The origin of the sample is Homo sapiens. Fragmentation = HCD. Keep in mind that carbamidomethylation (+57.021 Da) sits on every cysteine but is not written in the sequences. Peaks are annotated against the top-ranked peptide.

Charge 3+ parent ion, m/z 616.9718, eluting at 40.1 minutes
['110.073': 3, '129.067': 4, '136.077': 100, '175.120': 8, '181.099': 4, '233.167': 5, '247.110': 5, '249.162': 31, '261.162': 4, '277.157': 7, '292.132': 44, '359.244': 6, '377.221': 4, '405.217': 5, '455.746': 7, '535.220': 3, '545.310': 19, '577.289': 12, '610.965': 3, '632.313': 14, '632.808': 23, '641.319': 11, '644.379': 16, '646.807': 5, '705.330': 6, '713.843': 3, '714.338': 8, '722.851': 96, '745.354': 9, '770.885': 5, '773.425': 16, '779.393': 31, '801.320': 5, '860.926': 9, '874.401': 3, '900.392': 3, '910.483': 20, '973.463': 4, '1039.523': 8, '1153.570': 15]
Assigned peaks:
m/z 175.120: y(1) +R
m/z 359.244: y(3) +AI
m/z 545.310: y(5) +GE
m/z 644.379: y(6) +V
m/z 773.425: y(7) +E
m/z 910.483: y(8) +H
m/z 455.746: y(8)²⁺
m/z 1039.523: y(9) +E
m/z 1153.570: y(10) +N
m/z 577.289: y(10)²⁺
m/z 641.319: y(11)²⁺ +Q
m/z 722.851: y(12)²⁺ +Y
m/z 779.393: y(13)²⁺ +I
m/z 860.926: y(14)²⁺ +Y
m/z 129.067: b(2) +GA
m/z 292.132: b(3) +Y
m/z 405.217: b(4) +I
m/z 632.313: y(11)-H2O²⁺
m/z 632.808: y(11)-NH3²⁺
m/z 713.843: y(12)-H2O²⁺
m/z 714.338: y(12)-NH3²⁺
m/z 770.885: y(13)-NH3²⁺
m/z 377.221: a(4)
m/z 610.965: prec-H2O³⁺
m/z 249.162: internal YI-CO
m/z 277.157: internal YI
m/z 535.220: internal YQNE
m/z 110.073: imm H
m/z 136.077: imm Y
What it could be:
* GAYIYQNEHEVGEAIR (0.99)
Modified residues: none | Formula: C81H121N23O27 | Error: +7.2 ppm | Cleavages seen: 12 of 15 | From protein: Aldo-keto reductase family 1 member D1 (AKR1D1, P51857) | Location: 54-69 | Neutral mass: 1847.894 Da | Order not fixed by the main ion series: G1-A2, G12-E13, A14-I15